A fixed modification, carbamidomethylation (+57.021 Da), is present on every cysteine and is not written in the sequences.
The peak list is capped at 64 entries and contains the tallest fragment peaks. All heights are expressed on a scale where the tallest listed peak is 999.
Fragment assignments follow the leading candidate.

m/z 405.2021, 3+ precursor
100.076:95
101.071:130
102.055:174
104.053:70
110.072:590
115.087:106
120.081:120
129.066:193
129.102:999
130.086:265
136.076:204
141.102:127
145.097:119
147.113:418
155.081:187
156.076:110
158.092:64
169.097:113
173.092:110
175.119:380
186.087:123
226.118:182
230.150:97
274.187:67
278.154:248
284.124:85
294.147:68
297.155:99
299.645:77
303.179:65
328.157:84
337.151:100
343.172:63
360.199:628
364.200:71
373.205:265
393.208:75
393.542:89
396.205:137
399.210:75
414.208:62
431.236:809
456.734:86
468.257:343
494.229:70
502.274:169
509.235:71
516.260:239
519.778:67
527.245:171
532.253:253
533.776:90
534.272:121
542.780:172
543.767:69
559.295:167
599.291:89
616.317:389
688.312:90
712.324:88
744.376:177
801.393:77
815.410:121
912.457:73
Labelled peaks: 101.071 imm(Q), 102.055 imm(E), 145.097 a2, 155.081 b2-H2O, 158.092 y1-NH3, 173.092 b2, 175.119 y1, 186.087 int. GAG, 226.118 int. PAG, 284.124 b3-H2O, 297.155 int. PAGA, 303.179 y2, 343.172 y3-NH3, 360.199 y3, 414.208 y4-NH3, 431.236 y4, 456.734 y11++, 502.274 y5, 509.235 b6-H2O, 527.245 b6, 559.295 y6, 599.291 y7-NH3, 616.317 y7, 712.324 b9, 744.376 y9, 815.410 y10, 912.457 y11
Proposed sequence: ATEPAGAGGAAGQR
Reliability: 0.99
Formula: C48H80N18O19
Theoretical neutral mass: 1212.5847 Da
Precursor error: -0.2 ppm
Intensity explained: 43%
Bond coverage: 12 of 13
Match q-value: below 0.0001
From protein: Solute carrier family 35 (UDP-N-acetylglucosamine (UDP-GlcNAc) transporter), member 3 (Slc35a3, E9Q3V2)
Residues: 90-103
Neutral mass: 1212.584 Da

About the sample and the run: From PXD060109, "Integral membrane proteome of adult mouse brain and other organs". In terms of species, the sample is from Mus musculus. Experimental condition: genotype: wild type; material: kidney; extract: integral membrane fraction (carbonate-extracted); time: adult. Enzyme used for proteolysis: trypsin.